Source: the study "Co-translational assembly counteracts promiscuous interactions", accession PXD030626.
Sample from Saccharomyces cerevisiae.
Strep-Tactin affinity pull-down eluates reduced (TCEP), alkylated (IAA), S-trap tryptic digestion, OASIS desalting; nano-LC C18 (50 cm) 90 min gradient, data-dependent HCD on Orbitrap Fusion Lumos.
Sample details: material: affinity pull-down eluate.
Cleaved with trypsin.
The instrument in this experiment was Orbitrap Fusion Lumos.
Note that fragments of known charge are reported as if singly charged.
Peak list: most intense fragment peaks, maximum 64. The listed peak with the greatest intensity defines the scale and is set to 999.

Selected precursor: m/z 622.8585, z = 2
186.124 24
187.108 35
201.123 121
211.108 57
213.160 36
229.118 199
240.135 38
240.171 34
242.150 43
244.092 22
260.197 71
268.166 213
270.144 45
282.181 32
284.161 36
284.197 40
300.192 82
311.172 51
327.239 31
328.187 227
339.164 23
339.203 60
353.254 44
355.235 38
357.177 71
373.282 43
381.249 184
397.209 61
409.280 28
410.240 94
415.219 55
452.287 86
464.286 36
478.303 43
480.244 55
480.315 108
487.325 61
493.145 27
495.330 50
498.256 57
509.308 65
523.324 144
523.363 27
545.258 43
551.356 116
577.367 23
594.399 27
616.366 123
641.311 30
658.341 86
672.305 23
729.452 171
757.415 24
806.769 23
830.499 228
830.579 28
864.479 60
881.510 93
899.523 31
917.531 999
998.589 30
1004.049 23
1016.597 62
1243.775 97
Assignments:
917.531 → y8
830.499 → y7
328.187 → b3
229.118 → b2
729.452 → y6
616.366 → y5
201.123 → a2
300.192 → a3
357.177 → int(LEN)
260.197 → y2
1016.597 → y9
397.209 → b4-H2O
487.325 → y4
498.256 → b5-H2O
211.108 → b2-H2O
415.219 → b4
373.282 → y3
213.160 → int(LV)
187.108 → int(VS)
899.523 → y8-H2O
998.589 → y9-H2O
339.164 → int(LEN-H2O)
244.092 → int(EN)
Peptide call: [+27.9949]-SLVSTLENILK
Posterior probability: 0.85
PTMs: formylation on the N-terminus | Calculated monoisotopic mass: 1243.7024 Da | Share of listed intensity explained: 55% | Precursor neutral mass: 1243.702 Da | Stretches of unproven order: S1-L2, L10-K11